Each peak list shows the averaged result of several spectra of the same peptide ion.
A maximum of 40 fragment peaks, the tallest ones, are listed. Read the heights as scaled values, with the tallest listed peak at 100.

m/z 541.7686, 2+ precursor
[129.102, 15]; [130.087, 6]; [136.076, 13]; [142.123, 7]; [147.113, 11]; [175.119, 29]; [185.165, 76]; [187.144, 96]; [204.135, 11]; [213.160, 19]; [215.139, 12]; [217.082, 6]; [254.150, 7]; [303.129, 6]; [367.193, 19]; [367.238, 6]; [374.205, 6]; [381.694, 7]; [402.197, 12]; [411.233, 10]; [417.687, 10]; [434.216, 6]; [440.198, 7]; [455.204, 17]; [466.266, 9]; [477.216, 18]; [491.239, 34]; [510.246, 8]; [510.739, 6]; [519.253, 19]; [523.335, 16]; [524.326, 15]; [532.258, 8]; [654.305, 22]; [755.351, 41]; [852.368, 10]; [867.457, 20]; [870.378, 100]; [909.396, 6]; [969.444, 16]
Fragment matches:
ion	m/z
immonium Y	136.076
y1	175.119
a2	185.165
b2	213.160
DT internal	217.082
y4	434.216
y5	491.239
y6	654.305
y7	755.351
y8-H2O	852.368
y8	870.378
y9	969.444
Best candidate: IVDTYGGMAR
Estimated confidence: 0.99
Modified residues: none; Calculated monoisotopic mass: 1081.5226 Da; Bond coverage: 7 of 9; Protein's organism: Escherichia coli; Residues the ladder does not order: G7-A9

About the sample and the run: Organism(s): Escherichia coli. For these spectra the fragmentation method was HCD.